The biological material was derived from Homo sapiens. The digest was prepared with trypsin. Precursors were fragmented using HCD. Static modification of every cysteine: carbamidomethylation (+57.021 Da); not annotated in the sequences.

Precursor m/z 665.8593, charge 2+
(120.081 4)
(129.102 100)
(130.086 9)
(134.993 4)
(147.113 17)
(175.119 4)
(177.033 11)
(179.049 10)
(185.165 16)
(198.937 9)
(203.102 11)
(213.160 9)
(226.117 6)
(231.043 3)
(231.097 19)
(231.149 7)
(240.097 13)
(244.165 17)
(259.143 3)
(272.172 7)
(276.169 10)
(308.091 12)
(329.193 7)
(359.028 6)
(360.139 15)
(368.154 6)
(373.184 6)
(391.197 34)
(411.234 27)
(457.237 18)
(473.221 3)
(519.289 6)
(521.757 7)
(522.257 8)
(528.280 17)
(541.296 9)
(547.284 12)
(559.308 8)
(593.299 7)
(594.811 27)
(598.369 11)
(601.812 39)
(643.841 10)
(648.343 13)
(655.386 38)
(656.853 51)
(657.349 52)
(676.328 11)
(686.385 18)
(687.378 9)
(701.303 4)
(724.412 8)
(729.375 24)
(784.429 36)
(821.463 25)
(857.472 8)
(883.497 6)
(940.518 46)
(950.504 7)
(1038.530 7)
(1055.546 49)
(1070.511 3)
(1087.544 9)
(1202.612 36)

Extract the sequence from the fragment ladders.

The neutral mass is 1329.704 Da for the 2+ precursor at m/z 665.8593.

y series read C-terminus first; origin at water plus a proton (19.018):
y1 147.113: +128.095 = K
y2 244.165: +97.052 = P
y? 598.369: +354.204 = a gap, left open
y? 655.386: +57.017 = G
y? 784.429: +129.043 = E
y? 883.497: +99.068 = V
y? 940.518: +57.021 = G
y? 1055.546: +115.028 = D
y? 1202.612: +147.066 = F
Taking the last y ion from MH+ leaves 128.10 = K

Series: b; read from: N-terminus; start: a proton (1.007):
b2 276.169: +275.162 = tentatively F + K, order unknown
b3 391.197: +115.028 = D
b? 547.284: +156.087 = tentatively R, or G + V, order unknown
b? 676.328: +129.044 = E
b? 1087.544: +411.216 = a gap, left open
MH+ less water exceeds the last b ion by 225.16, corresponding to tentatively K + P, order unknown

From these steps alone: KFDGVEG<354.204>PK.

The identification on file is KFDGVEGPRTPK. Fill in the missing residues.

- PRT: calculated 354.202, observed 354.204
Calculated mass 1329.704 Da; observed 1329.704 Da.

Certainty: almost certain
Ion assignments: y_1-H2O = 129.102, precursor-NH3(2+) = 657.349, precursor-H2O(2+) = 656.853, y_10 = 1055.546, y_9 = 940.518, y_11(2+) = 601.812, y_6 = 655.386, y_11 = 1202.612, y_7 = 784.429, b_3 = 391.197, y_1 = 147.113, y_10(2+) = 528.280, y_2 = 244.165, b_5 = 547.284, y_5 = 598.369, b_6 = 676.328, b_2 = 276.169, b_10 = 1087.544, y_1-NH3 = 130.086, y_11-NH3(2+) = 593.299, a_5 = 519.289, y_8 = 883.497, b_3-H2O = 373.184, imm(F) = 120.081, b_2-NH3 = 259.143